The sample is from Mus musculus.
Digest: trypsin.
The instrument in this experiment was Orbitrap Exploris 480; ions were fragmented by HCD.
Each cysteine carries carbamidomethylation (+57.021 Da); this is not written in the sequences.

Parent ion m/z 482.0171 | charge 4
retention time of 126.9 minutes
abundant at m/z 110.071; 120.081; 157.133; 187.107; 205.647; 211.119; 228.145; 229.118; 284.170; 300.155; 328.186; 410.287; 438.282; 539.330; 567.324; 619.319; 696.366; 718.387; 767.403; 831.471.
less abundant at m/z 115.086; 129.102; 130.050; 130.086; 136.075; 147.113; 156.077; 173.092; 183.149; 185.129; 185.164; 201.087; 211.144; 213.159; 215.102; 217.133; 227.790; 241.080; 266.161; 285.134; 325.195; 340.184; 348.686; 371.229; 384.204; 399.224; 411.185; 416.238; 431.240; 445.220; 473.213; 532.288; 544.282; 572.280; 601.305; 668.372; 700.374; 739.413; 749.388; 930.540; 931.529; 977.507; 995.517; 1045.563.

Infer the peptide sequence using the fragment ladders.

Given a precursor m/z of 482.0171 and a charge of 4+, the neutral mass equals 1924.039 Da.

y ladder, starting at 19.018 for water plus a proton, read from the C-terminus:
y1 147.113: +128.095 = K
y2 284.170: +137.057 = H
y3 431.240: +147.070 = F
y4 532.288: +101.048 = T
y5 619.319: +87.031 = S
y6 718.387: +99.068 = V
y7 831.471: +113.084 = L/I
y8 930.540: +99.069 = V
y9 1045.563: +115.023 = D
Last y ion to whole peptide (MH+): 879.48 = a gap (residues unknown)

b series read N-terminus first; origin at a proton (1.007):
b2 228.145: +227.138 = a gap that fits A + R, or L/I + N, or Q + V (order open)
b3 325.195: +97.050 = P
b4 438.282: +113.087 = L/I
b5 567.324: +129.042 = E
b6 696.366: +129.042 = E
b7 767.403: +71.037 = A
b9 995.517: +228.114 = a gap that fits D + L/I, or E + V (order open)

Across the two ladders, b 767.403 to the complement of y 1045.563: 113.09 = L/I

Reading, N- to C-terminus: <gap 227.138>PLEEALDVLVSTFHK (unresolved stretches are given as masses). Mass does not tell L from I, so L stands for either.

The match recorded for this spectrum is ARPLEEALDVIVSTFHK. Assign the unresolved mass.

AR accounts for the 227.138 gap (calc. 227.138).
Its calculated mass is 1924.042 Da, and the precursor gives 1924.039.

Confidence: 99%
Peaks accounted for:
110.071: imm(H)
120.081: imm(F)
129.102: y1-H2O
130.086: y1-NH3
147.113: y1
157.133: int AL-CO
173.092: int EA-CO
183.149: int PL-CO
185.129: int AL
185.164: int VI-CO
187.107: int VS
201.087: int EA
211.119: b2-NH3
211.144: int PL
213.159: int VI
215.102: int DV
228.145: b2
229.118: int LD
266.161: y2-H2O
284.170: y2
285.134: int FH
300.155: int ALD
325.195: b3
328.186: int LDV
340.184: int PLE
348.686: b6++
384.204: b7++
399.224: int ALDV
410.287: a4
416.238: y7++
431.240: y3
438.282: b4
473.213: int STFH
532.288: y4
539.330: a5
567.324: b5
601.305: y5-H2O
619.319: y5
668.372: a6
696.366: b6
700.374: y6-H2O
718.387: y6
739.413: a7
749.388: b7-H2O
767.403: b7
831.471: y7
930.540: y8
977.507: b9-H2O
995.517: b9
1045.563: y9